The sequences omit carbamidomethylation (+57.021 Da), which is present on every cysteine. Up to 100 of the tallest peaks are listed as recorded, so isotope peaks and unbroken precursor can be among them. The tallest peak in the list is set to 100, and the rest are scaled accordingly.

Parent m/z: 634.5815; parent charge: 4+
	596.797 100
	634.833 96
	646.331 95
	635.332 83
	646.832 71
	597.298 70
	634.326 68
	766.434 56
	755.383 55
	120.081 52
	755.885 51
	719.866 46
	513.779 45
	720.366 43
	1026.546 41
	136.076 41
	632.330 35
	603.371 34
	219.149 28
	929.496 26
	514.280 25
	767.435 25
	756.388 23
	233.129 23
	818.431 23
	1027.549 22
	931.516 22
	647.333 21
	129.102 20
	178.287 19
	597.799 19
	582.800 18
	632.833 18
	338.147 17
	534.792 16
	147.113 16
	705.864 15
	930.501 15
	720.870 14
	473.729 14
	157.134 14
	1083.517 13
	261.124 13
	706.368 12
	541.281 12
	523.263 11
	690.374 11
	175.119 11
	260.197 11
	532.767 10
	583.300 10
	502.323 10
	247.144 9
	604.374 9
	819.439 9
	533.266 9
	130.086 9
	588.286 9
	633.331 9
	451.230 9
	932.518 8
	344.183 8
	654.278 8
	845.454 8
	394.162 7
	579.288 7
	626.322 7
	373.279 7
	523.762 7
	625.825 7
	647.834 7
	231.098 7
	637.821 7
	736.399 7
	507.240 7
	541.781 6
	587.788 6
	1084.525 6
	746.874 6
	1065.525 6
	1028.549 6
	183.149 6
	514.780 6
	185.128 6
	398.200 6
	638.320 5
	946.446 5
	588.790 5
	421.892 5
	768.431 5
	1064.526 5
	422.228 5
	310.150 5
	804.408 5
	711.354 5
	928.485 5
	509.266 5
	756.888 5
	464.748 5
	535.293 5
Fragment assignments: y(1) 147.113 | y(2) 260.197 | y(3) 373.279 | y(4) 502.323 | y(5) 603.371 | y(6) 766.434 | y(7) 929.496 | y(8) 1026.546 | y(8)^2 513.779 | y(12)^2 736.399 | b(2) 247.144 | b(9) 1064.526 | b(9)^2 532.767 | b(10)^2 596.797 | b(10)^3 398.200 | b(11)^2 646.331 | b(12)^2 719.866 | b(13)^2 755.383 | y(1)-H2O 129.102 | y(1)-NH3 130.086 | b(7)-H2O 804.408 | b(10)-H2O^2 587.788 | b(10)-NH3^2 588.286 | b(11)-NH3^2 637.821 | b(12)-NH3^2 711.354 | b(13)-NH3^2 746.874 | a(2) 219.149 | int TE 231.098 | int PY-CO 233.129 | int PY 261.124 | int TEI 344.183 | int YTE 394.162 | int PYYTE 654.278 | immonium F 120.081 | immonium Y 136.076 | y(8)^2+i 514.280 | y(8)^2+2i 514.780 | b(9)^2+i 533.266 | b(10)-NH3^2+i 588.790 | b(10)^2+i 597.298 | b(10)^2+2i 597.799 | y(5)+i 604.374 | b(11)-NH3^2+i 638.320 | b(11)^2+i 646.832 | b(11)^2+2i 647.333 | b(11)^2+3i 647.834 | b(12)^2+i 720.366 | b(12)^2+2i 720.870 | b(13)^2+i 755.885 | b(13)^2+2i 756.388 | b(13)^2+3i 756.888 | y(6)+i 767.435 | y(6)+2i 768.431 | y(7)+i 930.501 | y(8)+i 1027.549 | y(8)+2i 1028.549 | b(9)+i 1065.525
Call: FVSLTHHNQQVFAPYYTEILK
Match confidence: confident, 99%
Formula: C120H175N29O32 | Matched intensity: 65% | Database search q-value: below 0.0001 | Protein match: T-complex protein 11 (Tcp11, Q01755)

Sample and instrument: Source species: Mus musculus. Conditions of this sample: material: chromatoid body from testis; genotype: control (Smg6 floxed, Ngn3-Cre negative); extract: DDX4 immunoprecipitation (chromatoid body isolation). The digest was prepared with trypsin. Mass spectrometer LTQ Orbitrap Elite, fragmentation HCD.